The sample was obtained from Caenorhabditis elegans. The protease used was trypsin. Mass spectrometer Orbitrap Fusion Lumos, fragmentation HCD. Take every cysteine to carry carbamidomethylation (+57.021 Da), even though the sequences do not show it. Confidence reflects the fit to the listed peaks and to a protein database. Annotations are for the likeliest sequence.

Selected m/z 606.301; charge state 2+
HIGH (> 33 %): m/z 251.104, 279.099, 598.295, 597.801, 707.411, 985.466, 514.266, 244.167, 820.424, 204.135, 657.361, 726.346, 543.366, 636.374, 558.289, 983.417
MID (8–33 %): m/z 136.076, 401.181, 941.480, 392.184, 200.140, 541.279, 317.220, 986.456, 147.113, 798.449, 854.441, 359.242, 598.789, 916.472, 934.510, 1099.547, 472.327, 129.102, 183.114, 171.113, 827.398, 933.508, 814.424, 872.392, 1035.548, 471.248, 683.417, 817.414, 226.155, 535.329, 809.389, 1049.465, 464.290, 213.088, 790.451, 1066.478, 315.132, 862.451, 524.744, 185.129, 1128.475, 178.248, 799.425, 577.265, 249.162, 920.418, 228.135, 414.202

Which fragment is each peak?
251.104 [a2]; 279.099 [b2]; 244.167 [y2]; 820.424 [y7]; 657.361 [y6]; 558.289 [y5]; 136.076 [Y immonium]; 392.184 [b3]; 147.113 [y1]; 934.510 [y8 isotope]; 129.102 [y1-18]; 933.508 [y8]; 226.155 [y2-18]; 315.132 [int(AQD)]; 414.202 [int(VAQD)]

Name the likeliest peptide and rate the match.
DYLYVAQDPK, almost certain, 99%
Probable co-eluting peptide: LGTSM[Oxidation]ATAFLGK (2+), giving 171.113 [b2]; 204.135 [y2]; 317.220 [y3]; 464.290 [y4]; 535.329 [y5]; 577.265 [b6]; 636.374 [y6]; 707.411 [y7]; 941.480 [y9]; 1099.547 [y11]